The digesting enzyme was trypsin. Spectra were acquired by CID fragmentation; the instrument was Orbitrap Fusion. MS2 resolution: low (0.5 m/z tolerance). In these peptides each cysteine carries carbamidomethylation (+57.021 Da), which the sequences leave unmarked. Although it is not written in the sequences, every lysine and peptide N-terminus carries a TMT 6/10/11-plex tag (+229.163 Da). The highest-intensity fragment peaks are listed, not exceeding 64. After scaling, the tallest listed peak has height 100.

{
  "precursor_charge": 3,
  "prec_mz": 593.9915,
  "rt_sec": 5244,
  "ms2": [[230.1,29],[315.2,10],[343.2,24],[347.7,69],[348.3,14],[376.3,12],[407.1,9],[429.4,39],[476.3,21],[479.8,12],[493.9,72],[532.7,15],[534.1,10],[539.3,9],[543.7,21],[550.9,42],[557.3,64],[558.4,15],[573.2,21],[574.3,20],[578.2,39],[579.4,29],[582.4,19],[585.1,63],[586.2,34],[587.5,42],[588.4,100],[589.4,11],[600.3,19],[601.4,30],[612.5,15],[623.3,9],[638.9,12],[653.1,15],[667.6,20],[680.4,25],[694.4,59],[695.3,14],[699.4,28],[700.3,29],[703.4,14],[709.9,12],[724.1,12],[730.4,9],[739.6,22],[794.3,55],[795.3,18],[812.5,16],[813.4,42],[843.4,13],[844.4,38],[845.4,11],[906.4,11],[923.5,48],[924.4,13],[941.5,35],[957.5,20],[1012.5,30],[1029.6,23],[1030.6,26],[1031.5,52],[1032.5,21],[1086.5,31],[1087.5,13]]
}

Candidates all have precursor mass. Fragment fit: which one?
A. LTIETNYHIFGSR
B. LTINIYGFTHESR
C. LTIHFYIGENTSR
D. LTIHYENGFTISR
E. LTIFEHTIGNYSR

Candidate D. Totals of matched b and y ions: 5 for A, 5 for B, 9 for C, 18 for D and 4 for E.

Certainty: firm
Fragment assignments: 315.2 = a1, 343.2 = b1, 347.7 = b4++, 429.4 = b5++, 476.3 = y4, 493.9 = b6++, 543.7 = y9++, 550.9 = b7++, 557.3 = b3, 558.4 = b3 iso1, 588.4 = p-H2O+++, 612.5 = y10++, 623.3 = y5, 653.1 = b9++, 680.4 = y6, 694.4 = b4, 695.3 = b4 iso1, 703.4 = b10++, 794.3 = y7, 795.3 = y7 iso1, 906.4 = y8-NH3, 923.5 = y8, 924.4 = y8 iso1, 1086.5 = y9, 1087.5 = y9 iso1